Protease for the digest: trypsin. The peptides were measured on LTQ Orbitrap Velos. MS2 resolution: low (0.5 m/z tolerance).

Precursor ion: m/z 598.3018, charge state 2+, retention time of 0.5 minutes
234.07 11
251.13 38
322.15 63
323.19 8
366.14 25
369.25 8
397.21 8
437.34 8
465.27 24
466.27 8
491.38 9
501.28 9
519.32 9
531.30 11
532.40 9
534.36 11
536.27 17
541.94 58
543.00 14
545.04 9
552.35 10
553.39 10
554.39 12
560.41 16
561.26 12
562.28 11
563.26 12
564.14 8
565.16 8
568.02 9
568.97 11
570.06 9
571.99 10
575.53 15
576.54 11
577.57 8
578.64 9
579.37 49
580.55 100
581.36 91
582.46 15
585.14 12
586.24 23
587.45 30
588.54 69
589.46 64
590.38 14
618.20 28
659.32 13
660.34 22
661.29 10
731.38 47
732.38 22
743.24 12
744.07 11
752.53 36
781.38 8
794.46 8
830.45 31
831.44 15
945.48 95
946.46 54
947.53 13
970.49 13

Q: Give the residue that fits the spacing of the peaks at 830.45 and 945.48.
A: The residue mass of aspartate (D) is 115.03, which matches the gap of 115.03.

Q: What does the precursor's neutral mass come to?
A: 1194.589 Da, which is the difference m/z − 1.00728 multiplied by 2.

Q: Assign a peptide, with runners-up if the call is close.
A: LHDVAEEVQR, 99%

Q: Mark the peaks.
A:
- 251.13: b2+
- 366.14: b3+
- 437.34: a4+
- 465.27: b4+
- 466.27: b4+ 13C
- 531.30: y4+
- 536.27: b5+
- 541.94: y9++
- 660.34: y5+
- 661.29: y5+ 13C
- 731.38: y6+
- 732.38: y6+ 13C
- 794.46: b7+
- 830.45: y7+
- 831.44: y7+ 13C
- 945.48: y8+
- 946.46: y8+ 13C

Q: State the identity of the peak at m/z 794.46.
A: The signal at m/z 794.46 corresponds to b7+, namely the first 7 residues (LHDVAEE), charge 1+.

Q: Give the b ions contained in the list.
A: b2, b3, b4, b5 and b7.